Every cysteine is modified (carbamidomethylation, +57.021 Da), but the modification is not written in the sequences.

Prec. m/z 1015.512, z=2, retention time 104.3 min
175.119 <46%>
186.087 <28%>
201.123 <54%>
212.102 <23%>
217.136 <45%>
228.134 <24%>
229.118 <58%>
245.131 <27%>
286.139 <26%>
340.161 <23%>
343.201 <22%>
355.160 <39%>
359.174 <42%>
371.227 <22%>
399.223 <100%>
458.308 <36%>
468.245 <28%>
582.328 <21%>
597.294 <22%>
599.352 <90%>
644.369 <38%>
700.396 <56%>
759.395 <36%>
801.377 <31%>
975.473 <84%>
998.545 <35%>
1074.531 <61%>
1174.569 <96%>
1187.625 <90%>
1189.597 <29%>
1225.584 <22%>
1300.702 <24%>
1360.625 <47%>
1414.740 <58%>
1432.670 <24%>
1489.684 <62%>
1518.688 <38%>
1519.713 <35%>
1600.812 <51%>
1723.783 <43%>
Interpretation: MINAGEGGILVTDDADLVAR
ID confidence: 99%
Molecular formula: C85H144N24O31S | Protein: Aminotransferase, DegT/DnrJ/EryC1/StrS family (SPO1295, Q5LTW5) | Residues: 214-233 | Protein's organism: Ruegeria pomeroyi
Interpreted peaks:
y1	175.119
a2	217.136
GGI internal	228.134
b2	245.131
b3	359.174
y4	458.308
y6	644.369
y7	759.395
y9	975.473
y10	1074.531
y11	1187.625
y12	1300.702
y14	1414.740
y16	1600.812
Likely interfering peptide: DIIGLSAGEPDFDTPQNIK/2 at m/z 1015.50, with b2 229.118, b4 399.223, y5 599.352, y6 700.396, y10 1174.569, y12 1360.625

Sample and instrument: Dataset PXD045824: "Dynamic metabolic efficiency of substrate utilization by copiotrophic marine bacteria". Species in the dataset: Alteromonas macleodii and Ruegeria pomeroyi DSS-3. Experimental condition: strain: DSS-3; material: cells; medium: acetate. Proteolysis: trypsin. Spectra from Orbitrap Fusion.